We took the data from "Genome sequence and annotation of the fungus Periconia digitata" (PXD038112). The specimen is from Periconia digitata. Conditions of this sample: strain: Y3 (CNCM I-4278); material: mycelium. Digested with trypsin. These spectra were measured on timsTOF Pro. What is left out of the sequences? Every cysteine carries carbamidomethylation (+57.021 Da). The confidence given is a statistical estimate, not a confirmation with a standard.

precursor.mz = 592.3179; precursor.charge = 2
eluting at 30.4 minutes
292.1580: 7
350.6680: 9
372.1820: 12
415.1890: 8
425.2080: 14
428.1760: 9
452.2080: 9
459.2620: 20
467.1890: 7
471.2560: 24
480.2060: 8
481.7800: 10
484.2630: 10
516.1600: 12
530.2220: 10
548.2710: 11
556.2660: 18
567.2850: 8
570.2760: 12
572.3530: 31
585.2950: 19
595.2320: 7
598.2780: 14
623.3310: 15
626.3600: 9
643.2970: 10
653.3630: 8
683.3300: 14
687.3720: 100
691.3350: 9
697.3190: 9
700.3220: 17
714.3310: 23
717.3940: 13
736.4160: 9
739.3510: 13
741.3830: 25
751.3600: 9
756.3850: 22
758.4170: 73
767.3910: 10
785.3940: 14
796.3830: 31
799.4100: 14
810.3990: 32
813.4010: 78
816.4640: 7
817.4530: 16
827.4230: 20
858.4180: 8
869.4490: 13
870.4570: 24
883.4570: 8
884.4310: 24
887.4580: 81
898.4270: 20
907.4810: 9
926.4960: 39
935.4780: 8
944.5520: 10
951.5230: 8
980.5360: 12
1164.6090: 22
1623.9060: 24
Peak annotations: {"b4": 372.1820, "b5 +V": 471.2560, "b6 +N": 585.2950, "b7 +D": 700.3220, "b8 +I": 813.4010, "b9 +I": 926.4960, "b6-H2O": 567.2850, "b8-NH3": 796.3830}
Leading candidate: AVSNVNDIIAPA
Confidence: almost certain
Molecular formula: C51H86N14O18; Mass error: -2.7 ppm; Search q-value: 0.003; Source protein: Enolase (PDIGIT_LOCUS14994, A0A9W4XRQ3); Protein positions: 65-76; Taxon: Periconia digitata; Measured neutral mass: 1182.621 Da; Peptide ends: one end was not made by the enzyme